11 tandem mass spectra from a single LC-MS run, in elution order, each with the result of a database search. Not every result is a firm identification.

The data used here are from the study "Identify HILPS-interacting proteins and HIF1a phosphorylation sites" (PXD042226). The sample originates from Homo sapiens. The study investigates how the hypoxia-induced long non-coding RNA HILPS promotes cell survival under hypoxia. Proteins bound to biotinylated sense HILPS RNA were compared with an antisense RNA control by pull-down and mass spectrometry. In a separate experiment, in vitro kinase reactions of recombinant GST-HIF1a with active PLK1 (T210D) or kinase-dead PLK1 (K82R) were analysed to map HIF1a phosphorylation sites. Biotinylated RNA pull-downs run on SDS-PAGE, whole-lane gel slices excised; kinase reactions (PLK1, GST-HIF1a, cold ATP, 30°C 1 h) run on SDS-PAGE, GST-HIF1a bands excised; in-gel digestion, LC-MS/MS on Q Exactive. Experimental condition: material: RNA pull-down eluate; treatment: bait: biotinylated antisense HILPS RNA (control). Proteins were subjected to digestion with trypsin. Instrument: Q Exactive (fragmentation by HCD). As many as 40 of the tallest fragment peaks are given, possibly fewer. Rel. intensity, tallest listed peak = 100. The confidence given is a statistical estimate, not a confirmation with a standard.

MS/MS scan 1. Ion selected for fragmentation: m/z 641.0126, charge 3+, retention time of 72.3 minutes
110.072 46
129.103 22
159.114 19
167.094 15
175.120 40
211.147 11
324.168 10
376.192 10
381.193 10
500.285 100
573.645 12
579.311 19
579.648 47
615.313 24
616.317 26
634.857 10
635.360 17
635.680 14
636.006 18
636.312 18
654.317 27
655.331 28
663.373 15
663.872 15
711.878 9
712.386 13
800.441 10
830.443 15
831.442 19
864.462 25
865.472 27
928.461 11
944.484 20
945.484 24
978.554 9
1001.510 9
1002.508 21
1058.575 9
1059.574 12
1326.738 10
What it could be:
1. SVH[+57.0215]SSVPLLNSKDPIDR, probability 40%
2. [+57.0215]-SVHSSVPLLNSKDPIDR, probability 30%
Precursor neutral mass: 1920.016 Da
Ions assigned (first sequence):
175.120 y1+
500.285 y4+
615.313 y5+
830.443 y7+
944.484 y8+
381.193 b3+
376.192 b7++
864.462 b8+
636.312 b6-H2O+
159.114 a2+
211.147 int PL
110.072 H immonium
865.472 b8+ isotope
945.484 y8+ isotope

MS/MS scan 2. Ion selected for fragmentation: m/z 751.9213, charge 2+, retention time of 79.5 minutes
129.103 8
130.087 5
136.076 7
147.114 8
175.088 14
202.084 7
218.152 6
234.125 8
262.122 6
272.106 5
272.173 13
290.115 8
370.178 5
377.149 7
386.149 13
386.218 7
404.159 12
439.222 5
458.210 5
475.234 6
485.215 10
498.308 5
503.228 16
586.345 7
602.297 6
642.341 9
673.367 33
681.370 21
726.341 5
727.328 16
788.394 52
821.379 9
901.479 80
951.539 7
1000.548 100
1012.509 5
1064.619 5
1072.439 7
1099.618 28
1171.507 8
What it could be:
1. RILN[+0.9840]VPQELYEK, probability 55%
Precursor neutral mass: 1501.828 Da
Ions assigned:
147.114 y1+
439.222 y3+
498.308 b4+
951.539 b8+
1064.619 b9+
129.103 y1-H2O+
130.087 y1-NH3+
136.076 Y immonium

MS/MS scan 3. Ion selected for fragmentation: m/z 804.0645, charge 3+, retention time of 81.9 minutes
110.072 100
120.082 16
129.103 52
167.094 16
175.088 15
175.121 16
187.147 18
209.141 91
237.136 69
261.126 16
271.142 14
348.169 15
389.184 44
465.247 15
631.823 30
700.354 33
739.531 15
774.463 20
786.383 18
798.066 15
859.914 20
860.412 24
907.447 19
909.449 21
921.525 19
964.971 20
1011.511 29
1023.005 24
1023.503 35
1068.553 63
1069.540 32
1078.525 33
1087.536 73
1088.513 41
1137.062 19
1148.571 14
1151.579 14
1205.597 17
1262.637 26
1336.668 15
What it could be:
1. HVEVQVFGDHH[+57.0215]GNAVYLFER, probability 70%
Precursor neutral mass: 2409.172 Da
Ions assigned:
175.121 y1+
1068.553 y9+
1262.637 y10+
631.823 y10++
700.354 y11++
786.383 y13++
859.914 y14++
909.449 y15++
1023.005 y17++
1087.536 y18++
1137.062 y19++
237.136 b2+
465.247 b4+
1011.511 b9+
1148.571 b10+
964.971 y16-NH3++
1078.525 y18-H2O++
348.169 b3-H2O+
209.141 a2+
798.066 precursor-H2O+++
1205.597 precursor++
110.072 H immonium
120.082 F immonium
860.412 y14++ isotope
1023.503 y17++ isotope

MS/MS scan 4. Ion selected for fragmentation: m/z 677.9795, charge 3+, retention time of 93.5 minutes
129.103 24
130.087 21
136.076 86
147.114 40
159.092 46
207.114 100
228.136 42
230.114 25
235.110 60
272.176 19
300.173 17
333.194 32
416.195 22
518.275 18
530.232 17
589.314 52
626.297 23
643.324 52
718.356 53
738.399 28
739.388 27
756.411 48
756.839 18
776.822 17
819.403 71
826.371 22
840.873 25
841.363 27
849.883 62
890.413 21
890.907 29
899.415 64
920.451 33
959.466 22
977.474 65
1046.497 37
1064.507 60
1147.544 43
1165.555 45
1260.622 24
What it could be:
1. AYVWDNNKDLAEWLEK + a calcium ion in place of two protons (+37.947 Da) (site open), probability 40%
Precursor neutral mass: 2030.917 Da
Ions assigned:
147.114 y1+
756.839 y12++
849.883 y13++
899.415 y14++
235.110 b2+
129.103 y1-H2O+
130.087 y1-NH3+
840.873 y13-H2O++
841.363 y13-NH3++
890.413 y14-H2O++
890.907 y14-NH3++
207.114 a2+
136.076 Y immonium
159.092 W immonium

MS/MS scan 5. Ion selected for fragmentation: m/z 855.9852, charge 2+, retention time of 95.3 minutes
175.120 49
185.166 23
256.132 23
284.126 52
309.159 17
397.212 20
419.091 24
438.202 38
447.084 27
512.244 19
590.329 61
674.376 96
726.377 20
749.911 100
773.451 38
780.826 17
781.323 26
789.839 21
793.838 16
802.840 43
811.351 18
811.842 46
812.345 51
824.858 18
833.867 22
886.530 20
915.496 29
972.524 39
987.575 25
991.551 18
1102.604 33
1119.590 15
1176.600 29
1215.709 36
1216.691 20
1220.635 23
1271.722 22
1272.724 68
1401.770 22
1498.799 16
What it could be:
1. LVPE[+57.0215]LDTIVPLESTK, probability 70%
Precursor neutral mass: 1709.956 Da
Ions assigned:
674.376 y6+
773.451 y7+
886.530 y8+
987.575 y9+
1102.604 y10+
1215.709 y11+
1401.770 y12+
1498.799 y13+
749.911 y13++
185.166 a2+
397.212 int PE[+57.0215]L

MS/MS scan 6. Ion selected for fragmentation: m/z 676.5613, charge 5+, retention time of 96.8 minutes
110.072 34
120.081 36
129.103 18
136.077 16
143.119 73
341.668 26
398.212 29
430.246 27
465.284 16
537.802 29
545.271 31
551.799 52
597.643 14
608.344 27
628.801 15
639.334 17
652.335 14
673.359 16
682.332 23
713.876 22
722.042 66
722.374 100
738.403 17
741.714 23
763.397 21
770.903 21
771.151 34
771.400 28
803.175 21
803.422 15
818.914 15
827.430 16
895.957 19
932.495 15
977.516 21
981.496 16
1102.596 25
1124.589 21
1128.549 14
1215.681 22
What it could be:
1. [+57.0215]-LKEREEFLIPIYHQVAVQFADLHDTPGR, probability 5%
2. LKE[+57.0215]REEFLIPIYHQVAVQFADLHDTPGR, probability 5%
3. LKERE[+57.0215]EFLIPIYHQVAVQFADLHDTPGR, probability 5%
4. LKEREE[+57.0215]FLIPIYHQVAVQFADLHDTPGR, probability 5%
Precursor neutral mass: 3377.770 Da
Ions assigned (first sequence):
430.246 y4+
545.271 y5+
682.332 y6+
341.668 y6++
398.212 y7++
1128.549 y10+
763.397 y14++
827.430 y15++
895.957 y16++
597.643 y16+++
722.042 y19+++
1102.596 b8+
551.799 b8++
1215.681 b9+
608.344 b9++
818.914 y15-NH3++
143.119 a1+
639.334 int PIYHQ
738.403 int PIYHQV
110.072 H immonium
120.081 F immonium
136.077 Y immonium
722.374 y19+++ isotope

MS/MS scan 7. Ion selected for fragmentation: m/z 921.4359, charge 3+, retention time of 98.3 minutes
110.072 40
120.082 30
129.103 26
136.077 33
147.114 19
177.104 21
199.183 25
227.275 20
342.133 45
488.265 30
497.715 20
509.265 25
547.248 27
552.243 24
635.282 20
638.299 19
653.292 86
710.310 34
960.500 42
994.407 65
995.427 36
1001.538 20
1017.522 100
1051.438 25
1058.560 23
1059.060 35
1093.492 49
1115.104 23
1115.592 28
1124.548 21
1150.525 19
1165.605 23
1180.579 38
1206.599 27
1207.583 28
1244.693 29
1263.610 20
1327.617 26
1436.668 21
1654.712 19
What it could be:
1. HGEEVTPEDVLSAAM[+15.9949]YPDVFAH[+57.0215]FK, probability 40%
Precursor neutral mass: 2761.286 Da
Ions assigned:
147.114 y1+
488.265 y3+
1017.522 y8+
509.265 y8++
1180.579 y9+
1327.617 y10+
552.243 b5+
653.292 b6+
994.407 b9+
497.715 b9++
1093.492 b10+
547.248 b10++
129.103 y1-H2O+
635.282 b6-H2O+
638.299 b12-H2O++
342.133 int PED
110.072 H immonium
120.082 F immonium
136.077 Y immonium

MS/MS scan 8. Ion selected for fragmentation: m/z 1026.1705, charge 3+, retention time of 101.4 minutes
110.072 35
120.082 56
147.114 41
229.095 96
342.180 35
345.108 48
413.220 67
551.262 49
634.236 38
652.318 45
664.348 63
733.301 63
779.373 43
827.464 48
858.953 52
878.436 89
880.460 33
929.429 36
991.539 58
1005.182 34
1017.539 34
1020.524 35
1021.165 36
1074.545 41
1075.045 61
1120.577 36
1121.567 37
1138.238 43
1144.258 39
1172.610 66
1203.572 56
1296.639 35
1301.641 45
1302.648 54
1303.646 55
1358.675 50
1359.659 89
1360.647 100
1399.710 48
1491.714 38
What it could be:
1. M[+15.9949]ADHYVPVPGGPNNNNYANVELILDIAK and a sodium ion in place of a proton (+21.982 Da), position not fixed by the fragments, probability 25%
2. MADH[+15.9949]YVPVPGGPNNNNYANVELILDIAK with a sodium ion in place of a proton (+21.982 Da); the site is not settled, probability 10%
Precursor neutral mass: 3075.490 Da
Ions assigned (first sequence):
147.114 y1+
1074.545 y20++
1172.610 y22++
634.236 b5+
733.301 b6+
929.429 b8+
110.072 H immonium
1075.045 y20++ isotope

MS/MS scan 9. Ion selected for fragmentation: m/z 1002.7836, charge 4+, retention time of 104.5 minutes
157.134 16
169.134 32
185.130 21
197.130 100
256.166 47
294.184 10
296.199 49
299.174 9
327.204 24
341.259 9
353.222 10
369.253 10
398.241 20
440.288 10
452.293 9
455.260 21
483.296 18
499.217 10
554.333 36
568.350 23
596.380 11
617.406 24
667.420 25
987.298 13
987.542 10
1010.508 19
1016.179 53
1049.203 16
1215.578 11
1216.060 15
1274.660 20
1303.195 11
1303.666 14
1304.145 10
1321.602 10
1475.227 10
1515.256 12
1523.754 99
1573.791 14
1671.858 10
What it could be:
1. AIAIAAGVPVVPGTD[+57.0215]APITSLHEAHEFSNTYGFPIIFK, probability 25%
Precursor neutral mass: 4007.105 Da
Ions assigned:
294.184 y2+
617.406 y5+
1274.660 y22++
1475.227 y26++
1523.754 y27++
1016.179 y27+++
1049.203 y28+++
185.130 b2+
256.166 b3+
369.253 b4+
440.288 b5+
568.350 b7+
667.420 b8+
1515.256 y27-NH3++
157.134 a2+
341.259 a4+
169.134 int VP-CO
197.130 int VP
296.199 int VPV
299.174 int AAGV
327.204 int AIAA
353.222 int GVPV
499.217 int PGTD[+57.0215]A

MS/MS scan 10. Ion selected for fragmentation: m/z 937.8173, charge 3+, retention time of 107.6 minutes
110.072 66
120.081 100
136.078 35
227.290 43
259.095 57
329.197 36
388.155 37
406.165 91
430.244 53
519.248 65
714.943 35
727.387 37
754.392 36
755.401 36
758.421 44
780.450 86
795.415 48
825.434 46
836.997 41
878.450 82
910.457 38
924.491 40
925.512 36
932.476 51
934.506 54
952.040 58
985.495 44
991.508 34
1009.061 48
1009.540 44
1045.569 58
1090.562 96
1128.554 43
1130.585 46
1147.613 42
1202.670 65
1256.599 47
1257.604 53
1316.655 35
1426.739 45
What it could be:
1. EEFLIPIYH[+15.9949]QVAVQFADLHDTPGR, probability 35%
Precursor neutral mass: 2810.430 Da
Ions assigned:
329.197 y3+
430.244 y4+
795.415 y7+
910.457 y8+
1128.554 y10+
1256.599 y11+
1426.739 y13+
985.495 y17++
1090.562 y19++
259.095 b2+
406.165 b3+
519.248 b4+
754.392 y14-H2O++
388.155 b3-H2O+
110.072 H immonium
120.081 F immonium
136.078 Y immonium
1257.604 y11+ isotope

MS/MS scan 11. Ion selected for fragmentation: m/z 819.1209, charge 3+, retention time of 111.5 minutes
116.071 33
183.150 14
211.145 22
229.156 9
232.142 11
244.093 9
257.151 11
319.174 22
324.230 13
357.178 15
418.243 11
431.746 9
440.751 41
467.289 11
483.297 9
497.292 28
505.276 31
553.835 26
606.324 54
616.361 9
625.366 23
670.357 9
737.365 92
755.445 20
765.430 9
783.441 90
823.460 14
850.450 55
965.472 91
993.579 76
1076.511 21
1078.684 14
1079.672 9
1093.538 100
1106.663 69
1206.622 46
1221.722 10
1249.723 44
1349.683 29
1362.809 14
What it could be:
1. TLRDPSLPLLE[+14.0157]LQDIMTSVSGR, probability 90%
PTMs: methylation on E11
Intensity explained: 94%
Cleavages seen: 15 of 21
Source protein: Acetyl-CoA carboxylase 1 (ACACA, Q13085)
Precursor neutral mass: 2454.341 Da
Ions assigned:
232.142 y2+
319.174 y3+
418.243 y4+
505.276 y5+
606.324 y6+
737.365 y7+
850.450 y8+
965.472 y9+
1093.538 y10+
1206.622 y11+
1349.683 y12+
670.357 b6+
783.441 b7+
440.751 b8++
993.579 b9+
497.292 b9++
1106.663 b10+
553.835 b10++
1249.723 b11+
625.366 b11++
1362.809 b12+
1076.511 y10-NH3+
765.430 b7-H2O+
431.746 b8-H2O++
616.361 b11-H2O++
755.445 a7+
1221.722 a11+
183.150 int LP-CO
211.145 int LP
229.156 int LE[+14.0157]-CO
244.093 int QD
257.151 int LE[+14.0157]
324.230 int LPL
357.178 int LQD
467.289 int PLLE[+14.0157]